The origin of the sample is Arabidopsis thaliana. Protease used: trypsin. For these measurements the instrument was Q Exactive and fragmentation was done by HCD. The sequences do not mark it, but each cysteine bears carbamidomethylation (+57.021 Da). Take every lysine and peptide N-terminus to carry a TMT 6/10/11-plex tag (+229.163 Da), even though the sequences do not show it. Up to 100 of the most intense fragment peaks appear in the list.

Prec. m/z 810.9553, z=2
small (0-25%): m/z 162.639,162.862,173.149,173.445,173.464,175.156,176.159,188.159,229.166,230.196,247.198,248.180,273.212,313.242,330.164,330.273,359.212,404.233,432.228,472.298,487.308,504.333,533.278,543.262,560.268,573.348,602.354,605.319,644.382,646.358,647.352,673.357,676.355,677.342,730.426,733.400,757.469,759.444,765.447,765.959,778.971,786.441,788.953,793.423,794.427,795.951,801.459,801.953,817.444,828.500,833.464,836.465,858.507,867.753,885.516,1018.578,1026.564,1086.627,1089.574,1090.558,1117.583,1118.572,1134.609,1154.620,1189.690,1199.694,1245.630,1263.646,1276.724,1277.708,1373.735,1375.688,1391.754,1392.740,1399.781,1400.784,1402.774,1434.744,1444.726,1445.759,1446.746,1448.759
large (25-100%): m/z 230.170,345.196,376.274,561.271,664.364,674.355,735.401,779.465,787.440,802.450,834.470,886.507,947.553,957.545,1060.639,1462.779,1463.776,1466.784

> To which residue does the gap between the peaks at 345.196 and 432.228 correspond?
Delta = 87.032; match: serine (S) (residue mass 87.032).

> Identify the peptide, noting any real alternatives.
DSELIVACQK (prob. 0.99)

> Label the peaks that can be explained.
230.17 is whole tag, 330.16 is internal SEL, 345.20 is b1, 376.27 is y1, 404.23 is a2, 432.23 is b2, 487.31 is y2-NH3, 504.33 is y2, 533.28 is a3, 543.26 is b3-H2O, 561.27 is b3, 646.36 is y3-H2O, 664.36 is y3, 674.36 is b4, 735.40 is y4, 759.44 is a5, 787.44 is b5, 801.95 is precursor-H2O++, 802.45 is precursor-H2O++ 13C, 817.44 is y5-NH3, 834.47 is y5, 858.51 is a6, 886.51 is b6, 947.55 is y6, 957.55 is b7, 1060.64 is y7, 1089.57 is a8, 1117.58 is b8, 1189.69 is y8, 1245.63 is b9

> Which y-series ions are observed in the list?
y1, y2, y3, y4, y5, y6, y7 and y8.